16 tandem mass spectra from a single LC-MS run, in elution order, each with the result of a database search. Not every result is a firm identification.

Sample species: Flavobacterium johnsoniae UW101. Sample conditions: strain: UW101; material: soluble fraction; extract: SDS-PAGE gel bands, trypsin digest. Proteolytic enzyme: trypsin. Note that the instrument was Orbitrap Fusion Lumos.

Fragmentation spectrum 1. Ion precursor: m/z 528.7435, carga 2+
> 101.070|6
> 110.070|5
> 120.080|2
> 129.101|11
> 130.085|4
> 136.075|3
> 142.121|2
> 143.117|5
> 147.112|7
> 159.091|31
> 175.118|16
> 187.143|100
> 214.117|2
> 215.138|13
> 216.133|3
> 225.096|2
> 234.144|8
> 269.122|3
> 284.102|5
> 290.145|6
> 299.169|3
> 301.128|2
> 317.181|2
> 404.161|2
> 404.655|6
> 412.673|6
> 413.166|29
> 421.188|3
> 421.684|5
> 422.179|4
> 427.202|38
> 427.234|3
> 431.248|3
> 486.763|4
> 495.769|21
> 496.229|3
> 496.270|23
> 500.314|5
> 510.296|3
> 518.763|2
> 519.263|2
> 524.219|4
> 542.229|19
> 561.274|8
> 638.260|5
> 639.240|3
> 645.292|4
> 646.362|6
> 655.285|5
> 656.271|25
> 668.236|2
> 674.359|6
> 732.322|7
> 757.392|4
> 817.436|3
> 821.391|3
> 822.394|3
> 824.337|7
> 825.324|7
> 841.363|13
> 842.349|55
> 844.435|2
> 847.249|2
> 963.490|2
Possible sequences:
1) TIWNN[Deamidated]HDR (high)
Peak assignments: imm. H = 110.070, imm. W = 159.091, y1+ = 175.118, a2+ = 187.143, b2+ = 215.138, y2+ = 290.145, int WN = 301.128, y6-H2O++ = 412.673, y6-NH3++ = 413.166, y3+ = 427.202, y4-H2O+ = 524.219, y4+ = 542.229, y5-H2O+ = 638.260, y5-NH3+ = 639.240, y5+ = 656.271, y6-H2O+ = 824.337, y6-NH3+ = 825.324, y6+ = 842.349

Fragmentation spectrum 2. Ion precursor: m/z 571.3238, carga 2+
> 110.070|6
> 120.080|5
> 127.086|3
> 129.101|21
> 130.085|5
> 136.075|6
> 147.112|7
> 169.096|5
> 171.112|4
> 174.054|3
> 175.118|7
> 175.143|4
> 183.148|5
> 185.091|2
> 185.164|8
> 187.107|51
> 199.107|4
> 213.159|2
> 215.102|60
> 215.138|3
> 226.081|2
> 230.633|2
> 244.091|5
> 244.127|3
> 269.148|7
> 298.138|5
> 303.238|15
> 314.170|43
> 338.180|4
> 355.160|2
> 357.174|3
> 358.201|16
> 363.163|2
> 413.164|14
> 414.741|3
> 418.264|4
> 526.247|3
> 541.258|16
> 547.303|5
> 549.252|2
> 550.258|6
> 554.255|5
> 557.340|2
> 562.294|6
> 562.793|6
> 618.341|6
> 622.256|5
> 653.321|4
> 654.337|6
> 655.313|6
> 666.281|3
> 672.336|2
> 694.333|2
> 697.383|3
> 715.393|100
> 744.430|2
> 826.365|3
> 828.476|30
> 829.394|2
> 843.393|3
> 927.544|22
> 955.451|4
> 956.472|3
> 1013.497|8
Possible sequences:
1) DVVLPAEDK[Dimethyl]K (fairly high)
Peak assignments: y1-H2O+ = 129.101, y1-NH3+ = 130.085, y1+ = 147.112, int PA = 169.096, int VL-CO = 185.164, a2+ = 187.107, int VL = 213.159, b2+ = 215.102, int PAE = 298.138, y2+ = 303.238, b3+ = 314.170, y6++ = 358.201, int PAED = 413.164, y7++ = 414.741, y3+ = 418.264, y4+ = 547.303, y5+ = 618.341, y6-H2O+ = 697.383, y6+ = 715.393, y7+ = 828.476, y8+ = 927.544

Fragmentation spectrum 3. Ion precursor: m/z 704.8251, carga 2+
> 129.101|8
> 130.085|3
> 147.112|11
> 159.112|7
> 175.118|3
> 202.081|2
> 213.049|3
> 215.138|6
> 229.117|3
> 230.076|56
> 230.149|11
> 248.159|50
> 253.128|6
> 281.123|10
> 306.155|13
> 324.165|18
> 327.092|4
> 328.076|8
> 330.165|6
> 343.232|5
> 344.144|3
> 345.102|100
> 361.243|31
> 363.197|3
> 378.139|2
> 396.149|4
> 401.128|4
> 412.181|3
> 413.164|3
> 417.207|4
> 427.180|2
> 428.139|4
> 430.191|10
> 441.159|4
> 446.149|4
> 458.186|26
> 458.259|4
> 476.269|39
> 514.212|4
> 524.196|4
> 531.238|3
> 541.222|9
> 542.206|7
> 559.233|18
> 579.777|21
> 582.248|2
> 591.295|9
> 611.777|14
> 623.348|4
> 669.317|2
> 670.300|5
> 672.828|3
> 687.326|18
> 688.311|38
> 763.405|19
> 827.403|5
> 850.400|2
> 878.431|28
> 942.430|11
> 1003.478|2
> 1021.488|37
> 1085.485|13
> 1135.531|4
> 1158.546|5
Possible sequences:
1) SVHE[Methyl]DGM[Oxidation]FLTSR (fairly high)
Peak assignments: a2+ = 159.112, y1+ = 175.118, b3-H2O+ = 306.155, b3+ = 324.165, y3+ = 363.197, b8-H2O++ = 458.186, y10-CH4SO++ = 579.777, b5+ = 582.248, y10++ = 611.777, y5+ = 623.348, p-CH4SO++ = 672.828, y7-CH4SO+ = 763.405, y7+ = 827.403, y8-CH4SO+ = 878.431, y8+ = 942.430, y9-CH4SO+ = 1021.488, y9+ = 1085.485, y10-CH4SO+ = 1158.546

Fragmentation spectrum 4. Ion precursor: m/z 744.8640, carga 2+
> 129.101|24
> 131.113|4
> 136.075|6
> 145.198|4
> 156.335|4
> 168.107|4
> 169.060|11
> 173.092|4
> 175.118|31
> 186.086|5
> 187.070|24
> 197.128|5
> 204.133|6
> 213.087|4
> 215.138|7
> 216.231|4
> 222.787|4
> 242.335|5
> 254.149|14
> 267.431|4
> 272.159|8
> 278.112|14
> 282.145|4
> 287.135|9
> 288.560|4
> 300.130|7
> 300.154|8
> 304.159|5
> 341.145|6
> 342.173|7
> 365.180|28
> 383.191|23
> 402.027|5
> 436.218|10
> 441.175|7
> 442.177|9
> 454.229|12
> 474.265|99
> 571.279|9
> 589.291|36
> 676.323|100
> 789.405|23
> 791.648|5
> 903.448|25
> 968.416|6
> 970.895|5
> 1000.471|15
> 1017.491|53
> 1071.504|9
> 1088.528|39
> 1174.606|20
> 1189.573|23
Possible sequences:
1) EGLTANNISN[Deamidated]GIER (high)
Peak assignments: b2-H2O+ = 169.060, int TA = 173.092, y1+ = 175.118, int AN = 186.086, b2+ = 187.070, int LT-H2O = 197.128, int LT = 215.138, a3+ = 272.159, b3-H2O+ = 282.145, y2-NH3+ = 287.135, int ANN = 300.130, b3+ = 300.154, y2+ = 304.159, int NNI = 342.173, b4-H2O+ = 383.191, b5-H2O+ = 454.229, y4+ = 474.265, y5-H2O+ = 571.279, y5+ = 589.291, y6+ = 676.323, y7+ = 789.405, y8+ = 903.448, y9-NH3+ = 1000.471, y9+ = 1017.491, y10-NH3+ = 1071.504, y10+ = 1088.528, y11+ = 1189.573

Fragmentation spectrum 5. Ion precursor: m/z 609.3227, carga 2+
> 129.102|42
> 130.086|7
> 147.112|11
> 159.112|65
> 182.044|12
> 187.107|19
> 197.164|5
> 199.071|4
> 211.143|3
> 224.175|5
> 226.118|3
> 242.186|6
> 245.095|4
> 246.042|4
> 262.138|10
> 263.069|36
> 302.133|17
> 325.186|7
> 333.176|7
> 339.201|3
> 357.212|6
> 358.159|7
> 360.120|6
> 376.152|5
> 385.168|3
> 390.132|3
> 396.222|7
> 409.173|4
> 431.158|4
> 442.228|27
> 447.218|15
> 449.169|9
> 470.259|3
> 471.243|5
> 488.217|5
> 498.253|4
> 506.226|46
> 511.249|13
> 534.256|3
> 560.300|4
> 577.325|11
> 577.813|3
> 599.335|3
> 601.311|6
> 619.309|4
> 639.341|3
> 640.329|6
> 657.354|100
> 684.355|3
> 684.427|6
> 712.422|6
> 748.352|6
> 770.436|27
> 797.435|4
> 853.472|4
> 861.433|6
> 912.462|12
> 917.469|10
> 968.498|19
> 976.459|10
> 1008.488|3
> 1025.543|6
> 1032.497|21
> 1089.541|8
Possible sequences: no reliable match

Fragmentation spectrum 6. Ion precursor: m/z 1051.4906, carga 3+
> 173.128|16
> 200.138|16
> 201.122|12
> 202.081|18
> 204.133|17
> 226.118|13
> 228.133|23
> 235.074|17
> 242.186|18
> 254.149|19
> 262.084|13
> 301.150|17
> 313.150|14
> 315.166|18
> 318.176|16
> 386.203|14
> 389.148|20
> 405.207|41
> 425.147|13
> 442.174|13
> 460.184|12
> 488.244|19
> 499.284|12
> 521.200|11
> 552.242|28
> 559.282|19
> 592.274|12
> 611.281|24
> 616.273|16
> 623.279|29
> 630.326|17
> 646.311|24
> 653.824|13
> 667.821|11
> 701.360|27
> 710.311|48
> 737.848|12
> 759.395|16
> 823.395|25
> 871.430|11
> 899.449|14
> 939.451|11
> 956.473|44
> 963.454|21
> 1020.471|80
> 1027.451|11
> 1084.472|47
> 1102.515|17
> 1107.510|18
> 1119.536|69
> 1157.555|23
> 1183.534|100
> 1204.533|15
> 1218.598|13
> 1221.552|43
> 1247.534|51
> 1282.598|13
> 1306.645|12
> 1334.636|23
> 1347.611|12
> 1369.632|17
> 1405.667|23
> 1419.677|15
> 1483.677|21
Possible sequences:
1) LKEQMASM[Oxidation]TANIASLNSVYGGM[Dioxidation]LSAMSNKG (medium)
2) LKEQMASM[Oxidation]TANIASLNSVYGGMLSAM[Dioxidation]SNKG (very low)
Too few site-determining ions to place the modification firmly.
Peak assignments, assuming the first: y2+ = 204.133, b2+ = 242.186, y3-NH3+ = 301.150, int SLN = 315.166, y3+ = 318.176, int KEQ = 386.203, int EQM = 389.148, y4+ = 405.207, int EQMA = 460.184, b4+ = 499.284, b11++ = 611.281, b5+ = 630.326, b12++ = 667.821, b6+ = 701.360, b14-H2O++ = 737.848, b8-CH4SO+ = 871.430, y10+ = 1027.451, y11+ = 1084.472, b10+ = 1107.510, b11-CH4SO+ = 1157.555, b11-NH3+ = 1204.533, b11+ = 1221.552, y12+ = 1247.534, a12+ = 1306.645, b12+ = 1334.636, b13+ = 1405.667

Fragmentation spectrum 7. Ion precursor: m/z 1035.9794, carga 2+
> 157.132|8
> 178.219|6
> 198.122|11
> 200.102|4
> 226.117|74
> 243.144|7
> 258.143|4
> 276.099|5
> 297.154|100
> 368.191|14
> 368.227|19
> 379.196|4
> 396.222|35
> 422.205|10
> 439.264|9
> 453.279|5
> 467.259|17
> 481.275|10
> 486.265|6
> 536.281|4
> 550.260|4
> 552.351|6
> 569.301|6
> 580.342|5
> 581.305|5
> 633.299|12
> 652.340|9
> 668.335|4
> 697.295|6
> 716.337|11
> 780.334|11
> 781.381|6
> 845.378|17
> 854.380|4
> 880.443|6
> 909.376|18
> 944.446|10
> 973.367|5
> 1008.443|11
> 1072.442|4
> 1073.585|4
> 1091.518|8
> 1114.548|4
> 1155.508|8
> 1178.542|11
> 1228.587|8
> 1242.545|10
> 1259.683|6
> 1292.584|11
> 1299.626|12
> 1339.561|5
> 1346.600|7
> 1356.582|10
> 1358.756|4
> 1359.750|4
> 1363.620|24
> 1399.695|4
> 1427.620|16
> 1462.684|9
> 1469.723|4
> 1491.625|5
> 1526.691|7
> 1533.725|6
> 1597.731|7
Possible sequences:
1) ALPQAVANSFVEM[Dioxidation]MQM[Oxidation]QK (very low)
2) ALPQAVANSFVEMM[Dioxidation]QM[Oxidation]QK (very low)
Too few site-determining ions to place the modification firmly.
Peak assignments, assuming the first: a2+ = 157.132, y2-NH3+ = 258.143, y3+ = 422.205, a5+ = 453.279, b5+ = 481.275, y4-CH4SO+ = 486.265, y4+ = 550.260, a6+ = 552.351, b6+ = 580.342, y6-CH4SO+ = 780.334, y7-CH4SO+ = 909.376, y7+ = 973.367, y8-CH4SO+ = 1008.443, y8+ = 1072.442, y9-CH4SO+ = 1155.508, y10-CH4SO+ = 1242.545, y11-CH4SO+ = 1356.582, y12-CH4SO+ = 1427.620, y12+ = 1491.625, y13-CH4SO+ = 1526.691, y14-CH4SO+ = 1597.731

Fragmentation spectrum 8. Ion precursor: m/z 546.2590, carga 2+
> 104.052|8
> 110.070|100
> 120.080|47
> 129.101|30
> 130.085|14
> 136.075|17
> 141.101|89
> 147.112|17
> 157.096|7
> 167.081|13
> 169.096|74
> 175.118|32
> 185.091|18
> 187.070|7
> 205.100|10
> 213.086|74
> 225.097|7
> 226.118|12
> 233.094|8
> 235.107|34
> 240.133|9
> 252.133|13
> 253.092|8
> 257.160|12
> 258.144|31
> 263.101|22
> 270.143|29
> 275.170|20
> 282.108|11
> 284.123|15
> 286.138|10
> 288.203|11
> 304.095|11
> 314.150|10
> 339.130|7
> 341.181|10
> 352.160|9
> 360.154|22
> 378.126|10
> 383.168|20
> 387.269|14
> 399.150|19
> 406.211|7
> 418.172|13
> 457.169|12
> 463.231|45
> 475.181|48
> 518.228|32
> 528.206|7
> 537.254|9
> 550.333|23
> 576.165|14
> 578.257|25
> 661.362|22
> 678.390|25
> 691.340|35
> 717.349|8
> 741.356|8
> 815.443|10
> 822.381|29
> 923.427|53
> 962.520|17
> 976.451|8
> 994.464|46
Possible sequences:
1) PATMLDGMQK (high)
Peak assignments: imm. M = 104.052, y1-H2O+ = 129.101, y1-NH3+ = 130.085, a2+ = 141.101, y1+ = 147.112, b2+ = 169.096, b3-H2O+ = 252.133, y2-H2O+ = 257.160, y2-NH3+ = 258.144, b3+ = 270.143, y2+ = 275.170, int LDG = 286.138, int DGM = 304.095, int MLD = 360.154, b4-H2O+ = 383.168, y3+ = 406.211, y4+ = 463.231, p-H2O++ = 537.254, y5+ = 578.257, y6+ = 691.340, y7+ = 822.381, y8+ = 923.427, y9-H2O+ = 976.451, y9+ = 994.464

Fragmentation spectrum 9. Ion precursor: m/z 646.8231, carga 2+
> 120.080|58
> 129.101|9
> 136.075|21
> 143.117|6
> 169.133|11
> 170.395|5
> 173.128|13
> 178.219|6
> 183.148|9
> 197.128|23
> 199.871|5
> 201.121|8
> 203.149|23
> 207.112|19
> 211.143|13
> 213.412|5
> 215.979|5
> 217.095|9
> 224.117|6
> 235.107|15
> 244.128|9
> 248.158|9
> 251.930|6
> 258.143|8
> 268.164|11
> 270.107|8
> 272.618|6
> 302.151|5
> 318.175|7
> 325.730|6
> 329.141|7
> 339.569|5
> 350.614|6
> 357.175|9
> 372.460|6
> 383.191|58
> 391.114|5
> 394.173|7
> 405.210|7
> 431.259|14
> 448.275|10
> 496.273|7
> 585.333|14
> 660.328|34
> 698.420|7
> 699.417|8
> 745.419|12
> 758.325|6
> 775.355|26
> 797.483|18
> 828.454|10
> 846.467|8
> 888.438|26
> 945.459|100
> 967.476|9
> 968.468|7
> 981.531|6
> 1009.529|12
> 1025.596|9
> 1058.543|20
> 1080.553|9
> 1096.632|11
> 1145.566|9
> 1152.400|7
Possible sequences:
1) FSIGLDNDIDR[Dimethyl] (fairly high)
Peak assignments: imm. F = 120.080, int SI-CO = 173.128, int SI = 201.121, y1+ = 203.149, a2+ = 207.112, b2-H2O+ = 217.095, b2+ = 235.107, int SIG = 258.143, y2+ = 318.175, b4+ = 405.210, y3+ = 431.259, y5+ = 660.328, y6-NH3+ = 758.325, y6+ = 775.355, y7+ = 888.438, y8+ = 945.459, y9+ = 1058.543, y10+ = 1145.566

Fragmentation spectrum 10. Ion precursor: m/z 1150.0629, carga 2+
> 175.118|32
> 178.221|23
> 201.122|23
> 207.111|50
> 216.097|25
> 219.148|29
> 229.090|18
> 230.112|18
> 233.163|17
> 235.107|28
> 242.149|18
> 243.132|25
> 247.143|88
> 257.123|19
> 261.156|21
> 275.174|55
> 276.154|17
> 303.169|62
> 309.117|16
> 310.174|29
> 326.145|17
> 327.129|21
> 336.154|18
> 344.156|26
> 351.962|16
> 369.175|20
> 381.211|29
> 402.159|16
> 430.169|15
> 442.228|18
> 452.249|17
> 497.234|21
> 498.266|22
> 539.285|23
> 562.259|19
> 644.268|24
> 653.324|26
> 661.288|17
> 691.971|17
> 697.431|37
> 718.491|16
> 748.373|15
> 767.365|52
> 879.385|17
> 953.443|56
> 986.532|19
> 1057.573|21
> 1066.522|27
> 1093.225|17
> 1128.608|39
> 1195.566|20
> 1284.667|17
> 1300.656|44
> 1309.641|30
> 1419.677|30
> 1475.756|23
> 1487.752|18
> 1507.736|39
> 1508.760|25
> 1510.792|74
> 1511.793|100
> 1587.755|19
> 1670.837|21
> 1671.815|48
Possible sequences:
1) SFTNQTLAQIELWNNSAAYK (high)
Peak assignments: a2+ = 207.111, int SAA = 230.112, b2+ = 235.107, y2+ = 310.174, int TNQ-H2O = 326.145, b3+ = 336.154, int TNQ = 344.156, y3+ = 381.211, int AQIE = 442.228, y4+ = 452.249, y5+ = 539.285, y6+ = 653.324, b6-H2O+ = 661.288, y7+ = 767.365, y8+ = 953.443, y9+ = 1066.522, y10+ = 1195.566, y12-NH3+ = 1419.677, y13+ = 1507.736

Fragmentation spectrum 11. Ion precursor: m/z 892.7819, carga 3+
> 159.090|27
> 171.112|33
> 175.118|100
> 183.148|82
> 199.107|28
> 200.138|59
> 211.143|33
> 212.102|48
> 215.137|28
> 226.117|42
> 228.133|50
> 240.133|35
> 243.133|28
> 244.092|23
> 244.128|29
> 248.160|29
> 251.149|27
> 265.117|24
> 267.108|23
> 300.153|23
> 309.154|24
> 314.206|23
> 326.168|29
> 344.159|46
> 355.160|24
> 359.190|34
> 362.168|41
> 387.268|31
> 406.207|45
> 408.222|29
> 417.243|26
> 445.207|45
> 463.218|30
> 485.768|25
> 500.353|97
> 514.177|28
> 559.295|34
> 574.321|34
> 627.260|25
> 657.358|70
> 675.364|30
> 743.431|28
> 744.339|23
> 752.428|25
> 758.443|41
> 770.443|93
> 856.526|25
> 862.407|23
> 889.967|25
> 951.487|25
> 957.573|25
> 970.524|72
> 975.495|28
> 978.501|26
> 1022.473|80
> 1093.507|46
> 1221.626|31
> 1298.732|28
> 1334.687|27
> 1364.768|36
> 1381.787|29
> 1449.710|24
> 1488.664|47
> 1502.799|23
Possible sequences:
1) NIAPTFGGINLEDIKAP[Oxidation]ESFEIER (very low)
Peak assignments: y1+ = 175.118, a2+ = 200.138, b2+ = 228.133, y3+ = 417.243, y8+ = 1022.473, y9+ = 1093.507, y11+ = 1334.687, y12+ = 1449.710

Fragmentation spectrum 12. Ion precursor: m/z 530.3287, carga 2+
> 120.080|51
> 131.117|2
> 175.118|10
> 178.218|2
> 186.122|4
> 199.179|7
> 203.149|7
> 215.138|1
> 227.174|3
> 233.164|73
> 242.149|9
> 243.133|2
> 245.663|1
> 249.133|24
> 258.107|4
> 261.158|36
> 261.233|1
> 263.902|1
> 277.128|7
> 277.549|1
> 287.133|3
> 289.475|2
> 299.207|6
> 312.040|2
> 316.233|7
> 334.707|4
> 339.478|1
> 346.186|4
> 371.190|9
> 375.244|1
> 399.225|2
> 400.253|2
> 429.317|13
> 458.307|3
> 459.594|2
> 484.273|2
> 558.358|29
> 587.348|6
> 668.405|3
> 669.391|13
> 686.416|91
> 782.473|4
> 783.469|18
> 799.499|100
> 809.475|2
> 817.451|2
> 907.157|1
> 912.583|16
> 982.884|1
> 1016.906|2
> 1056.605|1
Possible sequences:
1) FLIQEIIR[Dimethyl] (fairly high)
Peak assignments: imm. F = 120.080, y1-NH3+ = 186.122, int LI-CO = 199.179, y1+ = 203.149, int EI-CO = 215.138, int LI = 227.174, a2+ = 233.164, int IQ = 242.149, int EI = 243.133, int QE = 258.107, b2+ = 261.158, y2-NH3+ = 299.207, y2+ = 316.233, y5-H2O++ = 334.707, int IQE = 371.190, y6++ = 400.253, y3+ = 429.317, int LIQE = 484.273, y4+ = 558.358, y5-H2O+ = 668.405, y5-NH3+ = 669.391, y5+ = 686.416, y6-NH3+ = 782.473, y6+ = 799.499, y7+ = 912.583

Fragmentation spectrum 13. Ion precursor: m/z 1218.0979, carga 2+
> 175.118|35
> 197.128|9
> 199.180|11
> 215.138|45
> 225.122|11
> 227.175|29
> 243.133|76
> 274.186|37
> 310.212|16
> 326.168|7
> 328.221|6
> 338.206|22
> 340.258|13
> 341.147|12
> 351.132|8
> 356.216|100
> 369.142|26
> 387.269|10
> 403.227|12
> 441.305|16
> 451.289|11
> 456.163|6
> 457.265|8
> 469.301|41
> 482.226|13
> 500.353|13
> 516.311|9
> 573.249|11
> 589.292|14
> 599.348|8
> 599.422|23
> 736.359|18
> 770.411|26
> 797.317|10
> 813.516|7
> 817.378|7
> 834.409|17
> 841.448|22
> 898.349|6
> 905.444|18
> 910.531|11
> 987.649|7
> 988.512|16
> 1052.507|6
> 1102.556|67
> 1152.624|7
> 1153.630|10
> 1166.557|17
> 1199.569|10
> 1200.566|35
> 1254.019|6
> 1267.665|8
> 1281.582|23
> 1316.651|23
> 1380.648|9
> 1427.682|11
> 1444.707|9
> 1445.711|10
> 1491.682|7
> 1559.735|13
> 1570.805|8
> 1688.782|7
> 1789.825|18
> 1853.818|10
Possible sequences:
1) EIILITEDQVN[Deamidated]NFAGNM[Oxidation]LEVR (high)
Peak assignments: y1+ = 175.118, int II-CO = 199.180, a2+ = 215.138, b2-H2O+ = 225.122, int II = 227.175, b2+ = 243.133, y2+ = 274.186, a3+ = 328.221, b3-H2O+ = 338.206, int IIL = 340.258, b3+ = 356.216, y3+ = 403.227, a4+ = 441.305, b4-H2O+ = 451.289, int LITE = 457.265, b4+ = 469.301, y4+ = 516.311, y5-CH4SO+ = 599.348, y7-CH4SO+ = 770.411, y7-NH3+ = 817.378, y7+ = 834.409, y8-CH4SO+ = 841.448, y8+ = 905.444, y9-CH4SO+ = 988.512, y9+ = 1052.507, y10-CH4SO+ = 1102.556, y10+ = 1166.557, y11+ = 1281.582, y12-CH4SO+ = 1316.651, y12+ = 1380.648, y13-CH4SO+ = 1444.707, y13-CH4SO+ iso1 = 1445.711, y13-NH3+ = 1491.682, y14-CH4SO+ = 1559.735, y15-CH4SO+ = 1688.782, y16-CH4SO+ = 1789.825, y16+ = 1853.818

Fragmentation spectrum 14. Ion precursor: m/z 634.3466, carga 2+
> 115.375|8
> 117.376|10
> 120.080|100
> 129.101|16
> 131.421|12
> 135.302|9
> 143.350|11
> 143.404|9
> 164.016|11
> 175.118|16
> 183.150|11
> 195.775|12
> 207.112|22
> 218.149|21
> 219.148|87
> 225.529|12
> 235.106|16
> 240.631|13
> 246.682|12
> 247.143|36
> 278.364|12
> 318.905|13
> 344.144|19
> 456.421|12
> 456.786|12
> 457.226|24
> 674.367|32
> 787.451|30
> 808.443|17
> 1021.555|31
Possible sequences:
1) VFSFLN[Deamidated]DLLAK (medium)
Peak assignments: imm. F = 120.080, y1-H2O+ = 129.101, int FS-CO = 207.112, y2+ = 218.149, a2+ = 219.148, int FS = 235.106, b2+ = 247.143, int LN[Deamidated]D = 344.144, int LN[Deamidated]DL = 457.226, y6+ = 674.367, y7+ = 787.451, y9+ = 1021.555

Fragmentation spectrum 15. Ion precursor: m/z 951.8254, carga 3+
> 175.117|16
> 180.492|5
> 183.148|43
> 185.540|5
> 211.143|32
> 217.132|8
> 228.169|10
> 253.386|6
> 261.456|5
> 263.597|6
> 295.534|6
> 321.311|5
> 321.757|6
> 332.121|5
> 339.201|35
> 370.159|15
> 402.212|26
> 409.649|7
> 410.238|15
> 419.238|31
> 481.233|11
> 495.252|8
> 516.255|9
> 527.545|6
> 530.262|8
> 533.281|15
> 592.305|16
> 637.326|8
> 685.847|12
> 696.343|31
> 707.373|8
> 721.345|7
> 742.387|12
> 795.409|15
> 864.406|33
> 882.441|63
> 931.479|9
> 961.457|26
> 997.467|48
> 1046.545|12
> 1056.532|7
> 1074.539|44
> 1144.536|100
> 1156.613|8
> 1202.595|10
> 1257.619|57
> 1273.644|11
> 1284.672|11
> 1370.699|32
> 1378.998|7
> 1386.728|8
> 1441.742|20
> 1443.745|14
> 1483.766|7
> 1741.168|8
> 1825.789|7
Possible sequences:
1) IPPPKGDPEE[Methyl]PLQALIFDSVYNPFR (medium)
2) IPPPKGDPE[Methyl]EPLQALIFDSVYNPFR (very low)
Too few site-determining ions to place the modification firmly.
Peak assignments, assuming the first: y1+ = 175.117, a2+ = 183.148, b2+ = 211.143, int PLQ = 339.201, int PEE[Methyl] = 370.159, y3-NH3+ = 402.212, int PLQA = 410.238, y3+ = 419.238, int PPKGD = 495.252, y4-NH3+ = 516.255, y4+ = 533.281, int PPPKGD = 592.305, y11++ = 685.847, y5+ = 696.343, b14++ = 742.387, y6+ = 795.409, y7+ = 882.441, b9+ = 931.479, y8+ = 997.467, a10+ = 1046.545, b10-H2O+ = 1056.532, b10+ = 1074.539, y9+ = 1144.536, y10+ = 1257.619, y22++ = 1273.644, b12+ = 1284.672, y11+ = 1370.699, y12+ = 1441.742, b14+ = 1483.766

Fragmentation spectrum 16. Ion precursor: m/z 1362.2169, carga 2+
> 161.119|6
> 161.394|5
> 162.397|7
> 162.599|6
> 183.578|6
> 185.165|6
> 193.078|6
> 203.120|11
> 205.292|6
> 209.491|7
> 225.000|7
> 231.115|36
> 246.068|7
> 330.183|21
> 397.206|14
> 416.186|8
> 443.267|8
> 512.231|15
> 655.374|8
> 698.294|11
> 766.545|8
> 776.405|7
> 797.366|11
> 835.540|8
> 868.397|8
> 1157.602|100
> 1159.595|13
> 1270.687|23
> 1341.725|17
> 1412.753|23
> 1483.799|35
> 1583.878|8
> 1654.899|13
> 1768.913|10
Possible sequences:
1) MVVLPEGIDDAVAAAIPNAVAGSAMALR isolated at M+1 (fairly high)
Peak assignments: a2+ = 203.120, b2+ = 231.115, b3+ = 330.183, int LPEG = 397.206, b4+ = 443.267, int PEGID = 512.231, y8+ = 776.405, y12+ = 1157.602, y13+ = 1270.687, y14+ = 1341.725, y15+ = 1412.753, y16+ = 1483.799